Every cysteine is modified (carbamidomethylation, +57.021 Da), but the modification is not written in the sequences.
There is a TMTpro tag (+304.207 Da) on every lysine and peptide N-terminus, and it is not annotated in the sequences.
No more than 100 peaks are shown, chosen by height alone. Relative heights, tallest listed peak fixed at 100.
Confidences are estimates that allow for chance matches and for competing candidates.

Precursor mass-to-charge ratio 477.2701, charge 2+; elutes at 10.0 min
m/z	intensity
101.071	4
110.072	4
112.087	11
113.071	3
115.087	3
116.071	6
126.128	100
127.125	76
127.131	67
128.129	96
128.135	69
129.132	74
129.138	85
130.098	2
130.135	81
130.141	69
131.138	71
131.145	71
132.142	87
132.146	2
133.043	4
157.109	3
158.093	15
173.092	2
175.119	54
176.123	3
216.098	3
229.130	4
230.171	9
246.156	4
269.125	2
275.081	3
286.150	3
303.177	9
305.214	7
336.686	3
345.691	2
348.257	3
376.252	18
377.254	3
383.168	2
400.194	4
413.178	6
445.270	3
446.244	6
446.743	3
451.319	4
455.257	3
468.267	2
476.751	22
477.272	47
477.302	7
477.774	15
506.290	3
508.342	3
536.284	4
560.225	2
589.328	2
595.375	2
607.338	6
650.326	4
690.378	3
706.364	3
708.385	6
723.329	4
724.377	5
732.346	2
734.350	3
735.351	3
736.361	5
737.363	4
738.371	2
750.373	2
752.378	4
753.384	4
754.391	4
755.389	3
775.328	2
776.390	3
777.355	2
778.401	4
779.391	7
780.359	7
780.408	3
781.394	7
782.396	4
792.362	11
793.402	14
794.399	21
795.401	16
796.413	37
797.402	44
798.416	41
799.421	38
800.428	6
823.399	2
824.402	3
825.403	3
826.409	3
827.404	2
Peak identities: 112.087 = imm R-NH3, 126.128 = tag reporter, 127.125 = tag reporter, 127.131 = tag reporter, 128.129 = tag reporter, 128.135 = tag reporter, 129.132 = tag reporter, 129.138 = tag reporter, 130.135 = tag reporter, 130.141 = tag reporter, 131.138 = tag reporter, 131.145 = tag reporter, 132.142 = tag reporter, 132.146 = tag reporter, 157.109 = y1-H2O, 158.093 = y1-NH3, 175.119 = y1, 176.123 = y1 isotope, 229.130 = y2-NH3, 246.156 = y2, 305.214 = intact tag, 468.267 = parent-H2O^2, 477.272 = parent^2, 477.774 = parent^2 isotope, 506.290 = b3, 589.328 = b4-H2O, 607.338 = b4, 690.378 = b5-H2O, 708.385 = b5
Proposed peptide: GSGTTAR, 99%
Modifications: only the fixed ones
Molecular formula: C32[13C]7H69N11[15N]2O14
Theoretical neutral mass: 952.5262 Da
Error: -0.6 ppm
Matched intensity: 70%
Backbone bonds with an ion: 4 of 6
Observed mass: 952.526 Da

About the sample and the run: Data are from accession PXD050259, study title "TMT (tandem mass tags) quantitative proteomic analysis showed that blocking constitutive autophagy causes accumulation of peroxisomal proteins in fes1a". Organism: Arabidopsis thaliana. The sample: material: seedlings; medium: MS solid medium. Digested with trypsin. Precursors were fragmented using HCD; instrument: Q Exactive HF.